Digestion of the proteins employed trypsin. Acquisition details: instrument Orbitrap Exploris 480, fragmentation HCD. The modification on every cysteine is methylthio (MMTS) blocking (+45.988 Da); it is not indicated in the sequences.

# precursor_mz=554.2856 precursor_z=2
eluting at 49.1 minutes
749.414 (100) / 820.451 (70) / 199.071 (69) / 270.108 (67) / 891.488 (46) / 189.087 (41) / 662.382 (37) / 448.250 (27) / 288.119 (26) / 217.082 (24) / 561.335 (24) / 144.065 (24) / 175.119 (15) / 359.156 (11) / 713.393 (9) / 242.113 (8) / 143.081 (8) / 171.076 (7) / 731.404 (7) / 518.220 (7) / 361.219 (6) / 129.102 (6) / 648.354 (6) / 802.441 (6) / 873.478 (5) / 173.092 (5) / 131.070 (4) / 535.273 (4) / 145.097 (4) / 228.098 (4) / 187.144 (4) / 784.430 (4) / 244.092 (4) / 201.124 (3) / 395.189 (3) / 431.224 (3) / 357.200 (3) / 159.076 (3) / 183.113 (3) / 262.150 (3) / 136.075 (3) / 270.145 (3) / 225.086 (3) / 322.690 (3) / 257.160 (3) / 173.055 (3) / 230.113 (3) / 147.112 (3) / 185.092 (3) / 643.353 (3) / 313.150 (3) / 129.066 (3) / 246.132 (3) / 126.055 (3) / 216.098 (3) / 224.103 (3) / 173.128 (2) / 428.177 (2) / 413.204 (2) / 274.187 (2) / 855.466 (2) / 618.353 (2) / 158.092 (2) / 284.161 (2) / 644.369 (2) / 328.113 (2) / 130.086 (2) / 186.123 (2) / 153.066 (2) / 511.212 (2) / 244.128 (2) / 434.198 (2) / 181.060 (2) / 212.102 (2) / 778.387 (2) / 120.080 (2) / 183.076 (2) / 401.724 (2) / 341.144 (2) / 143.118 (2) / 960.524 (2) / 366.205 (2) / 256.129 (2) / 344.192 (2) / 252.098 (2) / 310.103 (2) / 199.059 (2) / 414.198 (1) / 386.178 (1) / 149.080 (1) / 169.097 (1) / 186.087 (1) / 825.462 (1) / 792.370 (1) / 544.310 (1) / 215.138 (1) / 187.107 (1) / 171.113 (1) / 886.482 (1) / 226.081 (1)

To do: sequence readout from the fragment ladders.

Charge 2+ and m/z 554.2856 put the neutral mass of the precursor at 1106.557 Da.

y ions read from the C-terminal end; the starting point is water plus a proton (19.018):
y1 175.119: +156.101 = R
y2 274.187: +99.068 = V
y3 361.219: +87.032 = S
y4 448.250: +87.031 = S
y5 561.335: +113.085 = L/I
y6 662.382: +101.047 = T
y7 749.414: +87.032 = S
y8 820.451: +71.037 = A
y9 891.488: +71.037 = A
From the final y ion to the full peptide (MH+): 216.08 = a gap, perhaps D + T, or E + S

b series, N-terminal end first, starting from the mass of a proton (1.007):
b2 217.082: +216.075 = a gap, perhaps D + T, or E + S
b3 288.119: +71.037 = A
b4 359.156: +71.037 = A

Together the steps give (216.075 Da)AASTLSSVR, with each open stretch written as its mass. Leu and Ile weigh the same, so both are written L.

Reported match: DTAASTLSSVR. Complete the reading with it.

Gap 216.075 -> DT (216.075)
Its calculated mass is 1106.557 Da, and the precursor gives 1106.557.

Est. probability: 0.99
Assigned peaks:
| m/z | ion |
|---|---|
| 143.08 | internal AA |
| 145.10 | internal TA-CO |
| 158.09 | y1-NH3 |
| 159.08 | internal AS |
| 169.10 | internal SV-H2O |
| 173.09 | internal TA |
| 173.13 | internal LS-CO |
| 175.12 | y1 |
| 183.11 | internal LS-H2O |
| 187.11 | internal SV |
| 187.14 | internal TL-CO |
| 189.09 | a2 |
| 199.07 | b2-H2O |
| 201.12 | internal LS |
| 212.10 | internal AAS-H2O |
| 215.14 | internal TL |
| 217.08 | b2 |
| 230.11 | internal AAS |
| 244.13 | internal TAA |
| 257.16 | y2-NH3 |
| 270.11 | b3-H2O |
| 274.19 | y2 |
| 288.12 | b3 |
| 322.69 | y6-H2O++ |
| 341.14 | b4-H2O |
| 344.19 | y3-NH3 |
| 359.16 | b4 |
| 361.22 | y3 |
| 366.21 | y7-H2O++ |
| 401.72 | y8-H2O++ |
| 428.18 | b5-H2O |
| 431.22 | y4-NH3 |
| 448.25 | y4 |
| 544.31 | y5-NH3 |
| 561.34 | y5 |
| 644.37 | y6-H2O |
| 662.38 | y6 |
| 731.40 | y7-H2O |
| 749.41 | y7 |
| 802.44 | y8-H2O |
| 820.45 | y8 |
| 873.48 | y9-H2O |
| 891.49 | y9 |